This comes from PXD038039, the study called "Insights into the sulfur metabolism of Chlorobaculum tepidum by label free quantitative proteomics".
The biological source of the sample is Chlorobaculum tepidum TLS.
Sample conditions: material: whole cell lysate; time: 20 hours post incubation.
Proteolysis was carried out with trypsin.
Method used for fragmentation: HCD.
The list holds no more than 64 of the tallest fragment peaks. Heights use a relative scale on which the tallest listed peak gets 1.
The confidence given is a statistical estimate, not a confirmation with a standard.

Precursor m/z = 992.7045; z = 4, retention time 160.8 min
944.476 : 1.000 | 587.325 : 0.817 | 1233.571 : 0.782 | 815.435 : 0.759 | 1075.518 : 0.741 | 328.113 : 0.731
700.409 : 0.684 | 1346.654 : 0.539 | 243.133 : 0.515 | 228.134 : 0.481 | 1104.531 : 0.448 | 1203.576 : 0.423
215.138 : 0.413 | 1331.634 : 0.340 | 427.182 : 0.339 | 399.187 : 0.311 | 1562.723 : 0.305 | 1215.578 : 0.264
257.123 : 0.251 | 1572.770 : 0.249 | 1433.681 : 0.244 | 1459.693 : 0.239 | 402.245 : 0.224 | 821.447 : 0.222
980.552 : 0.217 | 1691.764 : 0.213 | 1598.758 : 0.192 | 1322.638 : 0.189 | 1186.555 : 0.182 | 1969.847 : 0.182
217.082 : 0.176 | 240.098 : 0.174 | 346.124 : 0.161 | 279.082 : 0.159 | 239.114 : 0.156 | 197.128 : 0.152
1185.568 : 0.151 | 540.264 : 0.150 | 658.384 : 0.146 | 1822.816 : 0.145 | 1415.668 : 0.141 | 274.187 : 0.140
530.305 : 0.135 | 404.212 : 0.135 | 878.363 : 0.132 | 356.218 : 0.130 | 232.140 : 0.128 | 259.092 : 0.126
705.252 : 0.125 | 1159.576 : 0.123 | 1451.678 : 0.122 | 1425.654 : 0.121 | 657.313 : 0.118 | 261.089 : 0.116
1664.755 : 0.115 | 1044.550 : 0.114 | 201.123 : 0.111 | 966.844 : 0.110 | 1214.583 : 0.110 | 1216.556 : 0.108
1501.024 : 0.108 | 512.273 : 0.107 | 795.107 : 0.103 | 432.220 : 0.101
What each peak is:
internal IS: 201.123
a2: 215.138
internal SE: 217.082
internal QV: 228.134
b2: 243.133
internal QQ: 257.123
internal EE: 259.092
internal EM: 261.089
y2: 274.187
internal MM[Oxidation]: 279.082
internal PDD: 328.113
internal SEE: 346.124
b3: 356.218
y3: 402.245
internal PDDV: 427.182
y4: 530.305
internal PDDVL: 540.264
y5: 587.325
y11-H2O^2: 657.313
y6: 700.409
y7: 815.435
y8: 944.476
y9: 1075.518
b9: 1104.531
y10-H2O: 1185.568
y10-NH3: 1186.555
y10: 1203.576
b10-NH3: 1216.556
b10: 1233.571
y11: 1331.634
b11: 1346.654
b12-H2O: 1415.668
b12: 1433.681
y12: 1459.693
b13: 1562.723
y13: 1572.770
b14: 1691.764
b15: 1822.816
b16: 1969.847
Plausible peptides:
- ELIAENRYDEISEEMM[Oxidation]PDDVLQQQMEDLGQQVR 0.80
- ELIAENRYDEISEEM[Oxidation]MPDDVLQQQMEDLGQQVR 0.20
The fragments leave the site open.
Protein: C4-type zinc ribbon domain-containing protein (CT1375, Q8KCN8) | Position in protein: 114-146